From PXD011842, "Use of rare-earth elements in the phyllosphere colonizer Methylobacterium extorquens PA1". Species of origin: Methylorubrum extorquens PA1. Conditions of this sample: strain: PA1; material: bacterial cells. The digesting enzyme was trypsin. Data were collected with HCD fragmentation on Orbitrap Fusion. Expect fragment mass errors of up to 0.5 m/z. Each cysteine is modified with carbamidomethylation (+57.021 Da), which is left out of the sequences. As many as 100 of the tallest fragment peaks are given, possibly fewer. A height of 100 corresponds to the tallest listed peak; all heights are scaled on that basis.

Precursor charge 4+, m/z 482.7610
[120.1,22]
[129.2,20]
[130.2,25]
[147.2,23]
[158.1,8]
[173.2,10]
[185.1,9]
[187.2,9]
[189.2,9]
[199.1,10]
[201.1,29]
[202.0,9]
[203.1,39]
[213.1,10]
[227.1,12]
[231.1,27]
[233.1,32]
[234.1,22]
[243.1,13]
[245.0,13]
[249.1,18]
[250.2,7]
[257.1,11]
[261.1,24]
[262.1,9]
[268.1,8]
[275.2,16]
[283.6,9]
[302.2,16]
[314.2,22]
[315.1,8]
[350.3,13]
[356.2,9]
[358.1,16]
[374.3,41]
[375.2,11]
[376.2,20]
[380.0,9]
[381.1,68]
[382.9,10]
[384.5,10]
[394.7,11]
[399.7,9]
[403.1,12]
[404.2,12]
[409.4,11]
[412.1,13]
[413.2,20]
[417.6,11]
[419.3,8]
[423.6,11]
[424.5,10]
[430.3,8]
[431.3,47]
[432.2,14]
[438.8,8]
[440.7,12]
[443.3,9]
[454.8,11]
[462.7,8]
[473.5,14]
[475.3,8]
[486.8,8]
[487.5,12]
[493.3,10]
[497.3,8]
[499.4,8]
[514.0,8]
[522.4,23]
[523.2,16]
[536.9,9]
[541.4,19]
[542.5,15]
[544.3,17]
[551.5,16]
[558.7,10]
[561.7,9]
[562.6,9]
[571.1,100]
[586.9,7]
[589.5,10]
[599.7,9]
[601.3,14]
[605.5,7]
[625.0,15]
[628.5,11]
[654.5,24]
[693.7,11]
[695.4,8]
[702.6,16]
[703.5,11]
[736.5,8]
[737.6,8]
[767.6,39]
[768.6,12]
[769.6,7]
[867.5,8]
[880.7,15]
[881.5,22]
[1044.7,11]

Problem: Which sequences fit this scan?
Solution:
#1 MVAELEDPYILIHEKK	99%

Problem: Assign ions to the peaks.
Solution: 147.2 = y1, 275.2 = y2, 541.4 = y4, 654.5 = y5, 767.6 = y6, 880.7 = y7, 522.4 = y8^2, 571.1 = y9^2, 381.1 = y9^3, 628.5 = y10^2, 231.1 = b2, 302.2 = b3, 431.3 = b4, 544.3 = b5, 443.3 = b8^2, 213.1 = b2-18, 867.5 = b8-18, 203.1 = a2, 432.2 = b4 isotope, 768.6 = y6 isotope

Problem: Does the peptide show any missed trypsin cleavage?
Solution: 1, after K15.

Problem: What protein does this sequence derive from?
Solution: Chaperonin GroEL (groEL, A0A1S1NYT7), residues 211 to 226 (other genes whose proteins hold it: 3).